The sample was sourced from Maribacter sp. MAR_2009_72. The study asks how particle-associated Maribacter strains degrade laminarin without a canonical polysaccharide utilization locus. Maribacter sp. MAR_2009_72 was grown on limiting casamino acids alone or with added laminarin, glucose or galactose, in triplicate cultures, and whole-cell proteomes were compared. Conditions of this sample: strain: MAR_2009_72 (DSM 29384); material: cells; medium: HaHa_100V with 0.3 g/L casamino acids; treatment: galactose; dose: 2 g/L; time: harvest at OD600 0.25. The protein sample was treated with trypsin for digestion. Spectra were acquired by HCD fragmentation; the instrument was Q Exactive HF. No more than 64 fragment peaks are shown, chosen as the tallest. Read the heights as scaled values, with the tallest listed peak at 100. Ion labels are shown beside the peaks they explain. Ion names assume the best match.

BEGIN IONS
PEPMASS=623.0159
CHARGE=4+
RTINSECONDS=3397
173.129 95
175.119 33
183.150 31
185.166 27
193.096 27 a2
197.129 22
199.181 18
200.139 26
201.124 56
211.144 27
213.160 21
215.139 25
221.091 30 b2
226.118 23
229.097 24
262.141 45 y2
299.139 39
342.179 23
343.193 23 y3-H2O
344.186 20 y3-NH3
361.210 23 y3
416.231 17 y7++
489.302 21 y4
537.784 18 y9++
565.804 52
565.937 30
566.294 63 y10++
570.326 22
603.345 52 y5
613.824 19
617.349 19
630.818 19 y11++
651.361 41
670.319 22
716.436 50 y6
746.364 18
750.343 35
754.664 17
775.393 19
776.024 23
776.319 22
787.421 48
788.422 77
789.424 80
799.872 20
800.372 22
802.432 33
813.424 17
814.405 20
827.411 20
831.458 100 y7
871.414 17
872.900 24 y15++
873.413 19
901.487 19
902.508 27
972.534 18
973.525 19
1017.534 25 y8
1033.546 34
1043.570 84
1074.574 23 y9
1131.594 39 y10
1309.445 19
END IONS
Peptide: YGDDFM[+15.9949]HSMEEGGWDLNKVDK (prob. 0.80); alternatively YGDDFMHSM[+15.9949]EEGGWDLNKVDK (prob. 0.20)
Same sequence; the site is what is uncertain.